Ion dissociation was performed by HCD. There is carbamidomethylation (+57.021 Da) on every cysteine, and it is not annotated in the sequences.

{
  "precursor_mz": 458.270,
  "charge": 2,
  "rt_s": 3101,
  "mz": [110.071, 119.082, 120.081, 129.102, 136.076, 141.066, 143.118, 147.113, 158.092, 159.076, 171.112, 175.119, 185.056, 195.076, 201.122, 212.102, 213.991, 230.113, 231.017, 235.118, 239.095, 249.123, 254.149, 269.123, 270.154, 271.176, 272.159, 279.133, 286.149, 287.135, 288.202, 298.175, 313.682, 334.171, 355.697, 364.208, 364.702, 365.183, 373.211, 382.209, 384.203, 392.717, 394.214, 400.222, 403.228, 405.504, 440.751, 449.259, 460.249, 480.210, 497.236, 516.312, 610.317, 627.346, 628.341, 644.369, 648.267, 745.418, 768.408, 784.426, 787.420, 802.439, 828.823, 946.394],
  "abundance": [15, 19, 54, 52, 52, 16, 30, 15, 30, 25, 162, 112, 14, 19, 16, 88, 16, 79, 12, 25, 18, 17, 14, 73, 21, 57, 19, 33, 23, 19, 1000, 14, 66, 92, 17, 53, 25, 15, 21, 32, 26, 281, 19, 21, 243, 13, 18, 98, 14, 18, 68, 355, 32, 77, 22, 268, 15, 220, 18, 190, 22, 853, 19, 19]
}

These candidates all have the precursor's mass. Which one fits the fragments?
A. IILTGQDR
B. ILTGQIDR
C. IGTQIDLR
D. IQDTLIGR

IGTQIDLR, labeled C.

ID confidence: 90%
What each peak is: y(1) (175.12); y(2) (288.20); y(3) (403.23); y(4) (516.31); y(5) (644.37); y(6) (745.42); y(6)²⁺ (373.21); y(7) (802.44); b(2) (171.11); b(3) (272.16); b(4) (400.22); y(1)-NH3 (158.09); y(2)-NH3 (271.18); y(5)-NH3 (627.35); y(5)-H2O²⁺ (313.68); y(6)-H2O²⁺ (364.21); y(6)-NH3²⁺ (364.70); y(7)-H2O (784.43); y(7)-H2O²⁺ (392.72); b(3)-H2O (254.15); b(4)-H2O (382.21); b(6)-H2O (610.32); a(2) (143.12); parent-H2O²⁺ (449.26); internal GT-H2O (141.07); internal GT (159.08); internal TQ-H2O (212.10); internal TQ (230.11); internal GTQ-H2O (269.12); internal GTQ (287.14)